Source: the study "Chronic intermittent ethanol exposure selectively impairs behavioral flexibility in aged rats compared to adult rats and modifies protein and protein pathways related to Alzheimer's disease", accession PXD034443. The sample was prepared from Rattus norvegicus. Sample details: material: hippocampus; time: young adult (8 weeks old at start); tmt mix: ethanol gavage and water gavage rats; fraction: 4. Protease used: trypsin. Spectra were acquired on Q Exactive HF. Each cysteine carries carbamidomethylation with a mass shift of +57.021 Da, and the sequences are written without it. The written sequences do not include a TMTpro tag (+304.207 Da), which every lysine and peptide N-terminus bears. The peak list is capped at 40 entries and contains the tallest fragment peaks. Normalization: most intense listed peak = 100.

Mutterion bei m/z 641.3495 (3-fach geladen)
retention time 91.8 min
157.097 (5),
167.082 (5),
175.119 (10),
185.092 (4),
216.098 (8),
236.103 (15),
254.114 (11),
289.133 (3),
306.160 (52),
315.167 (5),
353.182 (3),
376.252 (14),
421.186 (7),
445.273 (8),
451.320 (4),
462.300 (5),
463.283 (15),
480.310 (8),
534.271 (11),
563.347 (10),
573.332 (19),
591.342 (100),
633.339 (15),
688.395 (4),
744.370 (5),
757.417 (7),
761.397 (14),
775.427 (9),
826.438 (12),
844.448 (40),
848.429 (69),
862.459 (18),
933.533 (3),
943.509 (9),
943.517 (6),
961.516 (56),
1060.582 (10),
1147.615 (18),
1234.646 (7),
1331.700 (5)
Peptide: ASQPSSVISQVIDMR (prob. 99%)
Mods: only the fixed ones | Elemental formula: C75[13C]7H141N21[15N]2O27S | Precursor error: +0.2 ppm | Intensity explained: 90% | Bonds covered: 13 of 14 | Protein: Serine/threonine-protein kinase MRCK alpha (Cdc42bpa, O54874) | Observed mass: 1921.027 Da
Ion assignments: y1 = 175.12, y2 = 306.16, y3 = 421.19, y4 = 534.27, y5 = 633.34, y6 = 761.40, y7 = 848.43, y9 = 1060.58, y10 = 1147.62, y11 = 1234.65, y12 = 1331.70, b1 = 376.25, b2 = 463.28, b3 = 591.34, b4 = 688.40, b5 = 775.43, b6 = 862.46, y2-NH3 = 289.13, y6-NH3 = 744.37, y8-H2O = 943.51, b2-H2O = 445.27, b3-H2O = 573.33, b5-H2O = 757.42, b6-H2O = 844.45, b7-H2O = 943.52, a3 = 563.35, p²⁺ = 961.52, PS-CO internal = 157.10, PS-H2O internal = 167.08, PS internal = 185.09, SQ internal = 216.10, SQV internal = 315.17